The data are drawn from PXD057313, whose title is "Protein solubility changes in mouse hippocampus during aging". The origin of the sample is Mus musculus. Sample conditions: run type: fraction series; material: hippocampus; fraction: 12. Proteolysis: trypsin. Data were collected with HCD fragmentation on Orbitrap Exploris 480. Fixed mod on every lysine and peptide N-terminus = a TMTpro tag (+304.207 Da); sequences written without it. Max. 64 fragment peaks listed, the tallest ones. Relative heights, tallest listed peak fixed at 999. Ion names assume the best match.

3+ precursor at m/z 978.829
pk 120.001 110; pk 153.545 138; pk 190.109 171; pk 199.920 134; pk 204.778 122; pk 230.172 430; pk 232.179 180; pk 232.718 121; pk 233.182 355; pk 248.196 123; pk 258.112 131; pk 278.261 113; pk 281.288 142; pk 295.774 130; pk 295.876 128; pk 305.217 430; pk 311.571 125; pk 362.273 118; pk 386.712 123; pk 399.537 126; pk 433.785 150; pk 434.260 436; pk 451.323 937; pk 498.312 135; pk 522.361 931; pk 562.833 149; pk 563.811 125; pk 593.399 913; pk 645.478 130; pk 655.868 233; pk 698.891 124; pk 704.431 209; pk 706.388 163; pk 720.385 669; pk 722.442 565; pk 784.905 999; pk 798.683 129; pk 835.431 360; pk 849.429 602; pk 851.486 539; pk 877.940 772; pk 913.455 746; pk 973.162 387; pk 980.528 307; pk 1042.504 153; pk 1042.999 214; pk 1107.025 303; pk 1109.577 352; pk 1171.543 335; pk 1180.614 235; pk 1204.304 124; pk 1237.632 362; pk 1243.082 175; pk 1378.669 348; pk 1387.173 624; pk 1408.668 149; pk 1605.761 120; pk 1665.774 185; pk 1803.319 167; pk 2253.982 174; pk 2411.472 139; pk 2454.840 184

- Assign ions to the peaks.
  - y1 +K, 451.323
- y2 +A, 522.361
- y3 +A, 593.399
- y4 +E, 722.442
- y5 +E, 851.486
- y6 +E, 980.528
- y7 +E, 1109.577
- y8 +A, 1180.614
- y9 +G, 1237.632
- b1 +E, 434.260
- b2++ +K, 433.785
- b3++ +E, 498.312
- b4++ +E, 562.833
- b6++ +GE, 655.868
- b7++ +E, 720.385
- b8++ +E, 784.905
- b9++ +E, 849.429
- b10++ +G, 877.940
- b11++ +A, 913.455
- b13++ +EE, 1042.504
- b14++ +E, 1107.025
- b15++ +E, 1171.543
- y4-H2O, 704.431
- precursor-NH3+++, 973.162
- int(EGA), 258.112
- cleaved tag, 305.217
- b13++ isotope, 1042.999

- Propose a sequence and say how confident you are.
  EKEEGEEEEGAEEEEAAK, almost certain, 99%

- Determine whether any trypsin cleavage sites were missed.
  Missed sites: 1, after K2.

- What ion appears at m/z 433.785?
  Peak m/z 433.785 -> b2++: the first 2 residues (EK), charge 2+.

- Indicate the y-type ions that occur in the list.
  y1, y2, y3, y4, y5, y6, y7, y8 and y9.